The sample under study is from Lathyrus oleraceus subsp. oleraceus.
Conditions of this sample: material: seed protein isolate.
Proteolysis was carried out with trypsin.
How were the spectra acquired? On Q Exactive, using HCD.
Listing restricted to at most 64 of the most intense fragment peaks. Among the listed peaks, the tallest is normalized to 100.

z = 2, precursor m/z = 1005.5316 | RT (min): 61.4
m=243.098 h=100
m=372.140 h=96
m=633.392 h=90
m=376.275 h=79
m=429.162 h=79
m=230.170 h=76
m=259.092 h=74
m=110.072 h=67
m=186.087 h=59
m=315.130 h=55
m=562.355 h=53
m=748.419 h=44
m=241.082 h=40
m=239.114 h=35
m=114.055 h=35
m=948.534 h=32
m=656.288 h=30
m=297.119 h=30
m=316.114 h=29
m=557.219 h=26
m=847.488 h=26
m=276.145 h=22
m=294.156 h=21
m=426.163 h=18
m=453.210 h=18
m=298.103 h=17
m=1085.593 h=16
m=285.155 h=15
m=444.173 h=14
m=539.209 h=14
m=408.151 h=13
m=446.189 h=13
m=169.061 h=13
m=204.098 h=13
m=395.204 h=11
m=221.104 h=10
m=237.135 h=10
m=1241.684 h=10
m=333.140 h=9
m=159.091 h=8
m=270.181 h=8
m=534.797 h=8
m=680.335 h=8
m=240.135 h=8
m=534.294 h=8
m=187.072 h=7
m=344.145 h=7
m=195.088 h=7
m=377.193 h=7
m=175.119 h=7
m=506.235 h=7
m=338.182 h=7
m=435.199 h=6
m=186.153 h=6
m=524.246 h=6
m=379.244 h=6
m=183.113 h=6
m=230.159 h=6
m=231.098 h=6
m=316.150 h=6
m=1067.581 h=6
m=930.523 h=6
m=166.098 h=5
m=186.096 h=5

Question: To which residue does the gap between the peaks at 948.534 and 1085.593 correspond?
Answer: The observed gap, 137.059, agrees with the residue mass of histidine (H), 137.059.

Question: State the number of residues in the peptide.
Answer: 16 residues in total.

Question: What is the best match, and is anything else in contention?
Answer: [+42.0106]-AEEGQVIGVHTVDAWK[+229.1629]
Conf.: 99%

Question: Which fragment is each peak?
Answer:
- 110.072: imm(H)
- 114.055: b1
- 159.091: imm(W)
- 169.061: int EG-H2O
- 186.087: int GQ
- 187.072: int EG
- 221.104: int HT-H2O
- 230.170: intact tag
- 231.098: int EE-CO
- 237.135: int VH
- 239.114: int HT
- 241.082: int EE-H2O
- 243.098: b2
- 259.092: int EE
- 270.181: int VIG
- 285.155: int GQV
- 294.156: int GVH
- 297.119: int EGQ-H2O
- 298.103: int EEG-H2O
- 315.130: int EGQ
- 316.114: int EEG
- 316.150: int TVD
- 338.182: int VHT
- 344.145: a3
- 372.140: b3
- 376.275: y1
- 395.204: int GVHT
- 429.162: b4
- 444.173: int EEGQ
- 453.210: int HTVD
- 539.209: b5-H2O
- 557.219: b5
- 562.355: y2
- 633.392: y3
- 656.288: b6
- 680.335: b13-H2O^2
- 748.419: y4
- 847.488: y5
- 930.523: y6-H2O
- 948.534: y6
- 1067.581: y7-H2O
- 1085.593: y7
- 1241.684: y9

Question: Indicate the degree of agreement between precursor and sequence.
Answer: Using the theoretical m/z of 1005.5283, one obtains an error of +3.3 ppm.

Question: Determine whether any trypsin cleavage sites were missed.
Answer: Zero missed sites.